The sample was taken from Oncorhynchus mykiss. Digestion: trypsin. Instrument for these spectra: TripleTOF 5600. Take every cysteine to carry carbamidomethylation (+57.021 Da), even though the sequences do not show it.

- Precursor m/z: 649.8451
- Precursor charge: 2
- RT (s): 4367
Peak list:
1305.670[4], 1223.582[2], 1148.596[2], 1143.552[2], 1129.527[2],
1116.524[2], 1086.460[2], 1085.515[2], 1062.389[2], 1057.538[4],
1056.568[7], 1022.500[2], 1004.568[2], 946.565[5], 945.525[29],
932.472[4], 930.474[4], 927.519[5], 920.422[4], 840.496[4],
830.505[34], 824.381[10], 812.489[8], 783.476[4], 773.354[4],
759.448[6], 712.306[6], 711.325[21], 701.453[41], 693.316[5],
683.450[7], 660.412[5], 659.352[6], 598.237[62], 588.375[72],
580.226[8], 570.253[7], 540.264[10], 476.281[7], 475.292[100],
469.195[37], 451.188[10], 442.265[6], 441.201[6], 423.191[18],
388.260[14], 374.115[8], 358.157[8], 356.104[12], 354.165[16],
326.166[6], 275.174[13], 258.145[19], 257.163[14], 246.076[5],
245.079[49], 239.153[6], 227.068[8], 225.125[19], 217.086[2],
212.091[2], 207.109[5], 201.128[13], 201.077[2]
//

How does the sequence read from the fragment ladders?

Precursor at m/z 649.8451 and 2+, hence neutral mass 1297.676 Da.

y series from the C-terminal end, starting value H2O + H+ (19.018):
y2 275.174: +256.156 = tentatively K + Q, order unknown
y3 388.260: +113.086 = L/I
y4 475.292: +87.032 = S
y5 588.375: +113.083 = L/I
y6 701.453: +113.078 = L/I
y7 830.505: +129.052 = E
y8 945.525: +115.020 = D
The gap from the last y ion to the whole peptide (MH+) is 353.16, which corresponds to unidentified residues

Series: b; read from: N-terminus; start: a proton (1.007):
b 225.125: +224.118 = unidentified residues
b 354.165: +129.040 = E
b 469.195: +115.030 = D
b 598.237: +129.042 = E
b 711.325: +113.088 = L/I

From these steps alone: [gap 224.118]EDELLSL[gap 256.156]. Mass does not tell L from I, so L stands for either.

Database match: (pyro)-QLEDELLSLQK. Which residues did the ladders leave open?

224.118: (pyro)-QL, 224.116 by calculation
256.156: QK, 256.154 by calculation
The whole peptide comes to 1297.677 Da, against 1297.676 measured.

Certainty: confident, 99%
Assigned peaks: 207.109 b2-18, 217.086 int(ED-28), 225.125 b2, 227.068 int(ED-18), 245.079 int(ED), 257.163 y2-18, 258.145 y2-17, 275.174 y2, 326.166 a3, 354.165 b3, 388.260 y3, 441.201 a4, 442.265 int(LSLQ), 451.188 b4-18, 469.195 b4, 475.292 y4, 580.226 b5-18, 588.375 y5, 598.237 b5, 683.450 y6-18, 693.316 b6-18, 701.453 y6, 711.325 b6, 812.489 y7-18, 830.505 y7, 927.519 y8-18, 945.525 y8, 1056.568 y9-18, 1057.538 y9-17